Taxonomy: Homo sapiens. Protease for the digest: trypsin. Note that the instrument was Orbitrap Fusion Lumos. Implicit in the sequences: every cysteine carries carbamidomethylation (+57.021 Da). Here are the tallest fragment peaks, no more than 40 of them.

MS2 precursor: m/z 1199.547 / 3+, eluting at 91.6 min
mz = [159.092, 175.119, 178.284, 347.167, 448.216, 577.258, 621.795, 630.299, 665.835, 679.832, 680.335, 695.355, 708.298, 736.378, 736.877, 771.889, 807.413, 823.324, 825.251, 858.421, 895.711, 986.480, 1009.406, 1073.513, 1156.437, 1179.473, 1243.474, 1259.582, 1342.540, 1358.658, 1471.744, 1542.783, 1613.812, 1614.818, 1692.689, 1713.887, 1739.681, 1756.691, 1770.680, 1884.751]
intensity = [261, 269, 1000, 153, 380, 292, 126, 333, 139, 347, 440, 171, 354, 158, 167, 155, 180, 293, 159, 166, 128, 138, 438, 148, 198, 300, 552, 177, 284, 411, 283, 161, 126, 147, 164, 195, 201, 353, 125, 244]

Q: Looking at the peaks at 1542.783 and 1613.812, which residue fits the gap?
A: Here the gap is 71.029, a match for alanine (A) with its residue mass of 71.037.

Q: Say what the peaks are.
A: y1 at 175.119, y3 at 347.167, y4 at 448.216, y5 at 577.258, y6 at 708.298, y7 at 823.324, y8 at 1009.406, y9 at 1156.437, y10 at 1243.474, y11 at 1342.540, y15 at 1756.691, y16 at 1884.751, b6 at 695.355, b7 at 858.421, b8 at 986.480, b9 at 1073.513, b10 at 1259.582, b10^2 at 630.299, b11 at 1358.658, b11^2 at 679.832, b12 at 1471.744, b12^2 at 736.378, b13 at 1542.783, b13^2 at 771.889, b14 at 1613.812, b14^2 at 807.413, y10-CH4SO at 1179.473, y15-CH4SO at 1692.689, y15-NH3 at 1739.681, W immonium at 159.092, b11^2+i at 680.335, b12^2+i at 736.877, b14+i at 1614.818

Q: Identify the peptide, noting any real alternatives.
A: {"LSM[Oxidation]HPLYQSWVIAAVQGNNEVSM[Oxidation]WDMETGDR": 0.99}

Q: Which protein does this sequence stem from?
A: Phosphoinositide 3-kinase regulatory subunit 4 (PIK3R4, Q99570), residues 1190 to 1220.

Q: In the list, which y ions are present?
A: y1, y3, y4, y5, y6, y7, y8, y9, y10, y11, y15 and y16.

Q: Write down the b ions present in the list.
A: b6, b7, b8, b9, b10, b11, b12, b13 and b14.